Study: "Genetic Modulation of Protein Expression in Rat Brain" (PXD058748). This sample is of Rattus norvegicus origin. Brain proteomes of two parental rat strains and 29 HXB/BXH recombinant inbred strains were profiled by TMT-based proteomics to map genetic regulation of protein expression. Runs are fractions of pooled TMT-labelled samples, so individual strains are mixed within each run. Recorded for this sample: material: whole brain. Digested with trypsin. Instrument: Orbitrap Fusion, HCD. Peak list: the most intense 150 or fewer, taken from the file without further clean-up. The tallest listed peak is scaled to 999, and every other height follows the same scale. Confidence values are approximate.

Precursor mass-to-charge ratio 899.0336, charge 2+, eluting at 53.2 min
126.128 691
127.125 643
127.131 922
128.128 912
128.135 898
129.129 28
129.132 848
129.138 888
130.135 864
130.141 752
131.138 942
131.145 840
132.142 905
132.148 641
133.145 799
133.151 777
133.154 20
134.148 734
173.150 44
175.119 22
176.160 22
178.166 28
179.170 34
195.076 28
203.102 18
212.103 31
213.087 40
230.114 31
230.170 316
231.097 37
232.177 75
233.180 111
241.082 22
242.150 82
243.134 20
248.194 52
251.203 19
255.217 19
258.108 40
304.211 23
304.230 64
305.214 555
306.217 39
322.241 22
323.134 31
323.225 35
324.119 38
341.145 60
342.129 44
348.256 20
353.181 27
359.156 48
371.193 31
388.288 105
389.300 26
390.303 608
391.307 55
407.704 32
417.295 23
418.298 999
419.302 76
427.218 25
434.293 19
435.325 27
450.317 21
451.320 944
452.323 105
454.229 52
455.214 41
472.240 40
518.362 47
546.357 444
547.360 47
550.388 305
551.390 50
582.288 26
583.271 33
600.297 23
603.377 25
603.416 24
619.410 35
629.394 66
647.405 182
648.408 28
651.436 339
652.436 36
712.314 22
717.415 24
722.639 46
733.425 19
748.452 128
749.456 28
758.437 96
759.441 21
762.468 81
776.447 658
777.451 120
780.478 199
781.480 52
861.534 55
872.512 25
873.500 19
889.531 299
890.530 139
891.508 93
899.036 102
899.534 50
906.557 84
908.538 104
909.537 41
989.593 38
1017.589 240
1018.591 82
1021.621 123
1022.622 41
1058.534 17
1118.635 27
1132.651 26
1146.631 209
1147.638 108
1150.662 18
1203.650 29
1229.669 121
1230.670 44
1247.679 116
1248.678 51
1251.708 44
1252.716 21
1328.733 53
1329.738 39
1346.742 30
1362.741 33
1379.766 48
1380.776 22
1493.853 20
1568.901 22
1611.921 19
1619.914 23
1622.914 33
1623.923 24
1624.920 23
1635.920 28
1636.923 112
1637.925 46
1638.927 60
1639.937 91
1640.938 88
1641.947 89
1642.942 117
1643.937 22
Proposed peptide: (tmtpro)-IQTELQETVK(tmtpro)
Certainty: 99%
Runners-up: none
PTMs: a TMTpro tag on the N-terminus and a TMTpro tag on K10; Error: -0.8 ppm; Explained intensity: 89%; Backbone bonds with an ion: 9 of 9; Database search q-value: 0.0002; Protein match: F-BAR and double SH3 domains protein 2 (Fchsd2, A0A0G2K219); Organism: Rattus norvegicus; Measured neutral mass: 1796.053 Da; Order not fixed by the main ion series: none
Explained peaks: 126.128 [reporter] | 127.125 [reporter] | 127.131 [reporter] | 128.128 [reporter] | 128.135 [reporter] | 129.129 [reporter] | 129.132 [reporter] | 129.138 [reporter] | 130.135 [reporter] | 130.141 [reporter] | 131.138 [reporter] | 131.145 [reporter] | 132.142 [reporter] | 132.148 [reporter] | 133.145 [reporter] | 133.151 [reporter] | 133.154 [reporter] | 134.148 [reporter] | 203.102 [int. TE-CO] | 212.103 [int. QT-H2O] | 213.087 [int. TE-H2O] | 230.114 [int. QT] | 231.097 [int. TE] | 242.150 [int. LQ] | 243.134 [int. EL] | 258.108 [int. QE] | 305.214 [tag ion] | 306.217 [tag ion isotope] | 341.145 [int. QTE-H2O] | 353.181 [int. ELQ-H2O] | 359.156 [int. QTE] | 371.193 [int. ELQ] | 390.303 [a1+] | 391.307 [a1+ isotope] | 418.298 [b1+] | 419.302 [b1+ isotope] | 434.293 [y1-NH3+] | 451.320 [y1+] | 452.323 [y1+ isotope] | 472.240 [int. QTEL] | 518.362 [a2+] | 546.357 [b2+] | 547.360 [b2+ isotope] | 550.388 [y2+] | 551.390 [y2+ isotope] | 619.410 [a3+] | 629.394 [b3-H2O+] | 647.405 [b3+] | 648.408 [b3+ isotope] | 651.436 [y3+] | 652.436 [y3+ isotope] | 748.452 [a4+] | 749.456 [a4+ isotope] | 758.437 [b4-H2O+] | 759.441 [b4-H2O+ isotope] | 762.468 [y4-H2O+] | 776.447 [b4+] | 777.451 [b4+ isotope] | 780.478 [y4+] | 781.480 [y4+ isotope] | 861.534 [a5+] | 872.512 [b5-NH3+] | 889.531 [b5+] | 890.530 [b5+ isotope] | 891.508 [y5-NH3+] | 899.036 [prec++] | 899.534 [prec++ isotope] | 908.538 [y5+] | 909.537 [y5+ isotope] | 989.593 [a6+] | 1017.589 [b6+] | 1018.591 [b6+ isotope] | 1021.621 [y6+] | 1022.622 [y6+ isotope] | 1118.635 [a7+] | 1132.651 [y7-H2O+] | 1146.631 [b7+] | 1147.638 [b7+ isotope] | 1150.662 [y7+] | 1229.669 [b8-H2O+] | 1230.670 [b8-H2O+ isotope] | 1247.679 [b8+] | 1248.678 [b8+ isotope] | 1251.708 [y8+] | 1252.716 [y8+ isotope] | 1328.733 [b9-H2O+] | 1329.738 [b9-H2O+ isotope] | 1346.742 [b9+] | 1362.741 [y9-NH3+] | 1379.766 [y9+] | 1380.776 [y9+ isotope]